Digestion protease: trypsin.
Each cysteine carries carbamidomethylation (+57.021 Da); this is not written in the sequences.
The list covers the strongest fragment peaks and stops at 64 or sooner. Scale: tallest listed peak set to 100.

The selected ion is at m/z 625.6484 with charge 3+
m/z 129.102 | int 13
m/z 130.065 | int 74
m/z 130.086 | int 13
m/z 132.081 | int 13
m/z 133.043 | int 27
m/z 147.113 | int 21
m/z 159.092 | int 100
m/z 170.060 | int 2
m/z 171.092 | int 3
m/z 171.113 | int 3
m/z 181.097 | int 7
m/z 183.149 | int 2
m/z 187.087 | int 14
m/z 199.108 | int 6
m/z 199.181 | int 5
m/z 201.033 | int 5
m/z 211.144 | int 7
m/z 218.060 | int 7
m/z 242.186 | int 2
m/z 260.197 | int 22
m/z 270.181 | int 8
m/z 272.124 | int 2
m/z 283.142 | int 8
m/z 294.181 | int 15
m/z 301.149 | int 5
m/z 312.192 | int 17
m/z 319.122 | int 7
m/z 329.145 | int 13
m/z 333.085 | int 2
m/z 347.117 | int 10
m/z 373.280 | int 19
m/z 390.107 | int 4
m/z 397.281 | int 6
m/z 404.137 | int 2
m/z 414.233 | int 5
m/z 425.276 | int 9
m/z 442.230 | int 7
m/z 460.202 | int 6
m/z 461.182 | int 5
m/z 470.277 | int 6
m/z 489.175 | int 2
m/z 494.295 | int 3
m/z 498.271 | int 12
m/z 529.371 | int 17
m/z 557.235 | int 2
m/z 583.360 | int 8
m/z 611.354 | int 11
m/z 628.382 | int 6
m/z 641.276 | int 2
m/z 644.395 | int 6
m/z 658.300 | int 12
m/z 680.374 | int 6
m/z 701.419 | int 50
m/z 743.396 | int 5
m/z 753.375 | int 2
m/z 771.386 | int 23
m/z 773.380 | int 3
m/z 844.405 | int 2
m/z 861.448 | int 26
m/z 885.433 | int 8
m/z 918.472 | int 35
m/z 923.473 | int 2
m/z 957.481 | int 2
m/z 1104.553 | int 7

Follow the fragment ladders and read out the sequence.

For precursor m/z 625.6484 and charge 3+: neutral mass 1873.923 Da.

Reading the y ions from the C-terminus, with water plus a proton (19.018) as the start:
y1 147.113: +128.095 = K
y2 260.197: +113.084 = L/I
y3 373.280: +113.083 = L/I
y? 529.371: +156.091 = maybe R, or G + V; order not shown
y? 644.395: +115.024 = D
y? 701.419: +57.024 = G
y? 861.448: +160.029 = C(+57.02)
y? 918.472: +57.024 = G
y? 1104.553: +186.081 = W
Going from the last y ion to the whole peptide (MH+): 770.38 = residues left unassigned

b series, N-terminal residue first, counted from a proton (1.007):
b2 211.144: +210.137 = maybe L/I + P; order not shown
b3 312.192: +101.048 = T
b4 425.276: +113.084 = L/I
b5 611.354: +186.078 = W
b6 771.386: +160.032 = C(+57.02)

Combined: <210.137>TLWCWGCGD<156.091>LLK. These steps give only the mass of each gap. L stands for leucine or isoleucine, which have the same mass.

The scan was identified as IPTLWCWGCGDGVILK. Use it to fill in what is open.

IP weighs 210.137, for the gap of 210.137.
GV weighs 156.090, for the gap of 156.091.
Total: 1873.922 Da calculated, 1873.923 Da from the precursor.

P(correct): 0.99
Fragment ions: 147.113 (y1); 260.197 (y2); 373.280 (y3); 529.371 (y5); 644.395 (y6); 701.419 (y7); 861.448 (y8); 918.472 (y9); 1104.553 (y10); 211.144 (b2); 312.192 (b3); 425.276 (b4); 611.354 (b5); 771.386 (b6); 129.102 (y1-H2O); 130.086 (y1-NH3); 242.186 (y2-H2O); 294.181 (b3-H2O); 753.375 (b6-H2O); 183.149 (a2); 397.281 (a4); 583.360 (a5); 743.396 (a6); 171.113 (int. PT-CO); 181.097 (int. PT-H2O); 199.108 (int. PT); 218.060 (int. GC); 270.181 (int. GVI); 272.124 (int. DGV); 319.122 (int. WC-CO); 329.145 (int. GDGV); 333.085 (int. CGD); 347.117 (int. WC); 390.107 (int. GCGD); 404.137 (int. CWG); 460.202 (int. LWC); 498.271 (int. PTLW); 658.300 (int. PTLWC); 133.043 (C(cam) immonium); 159.092 (W immonium)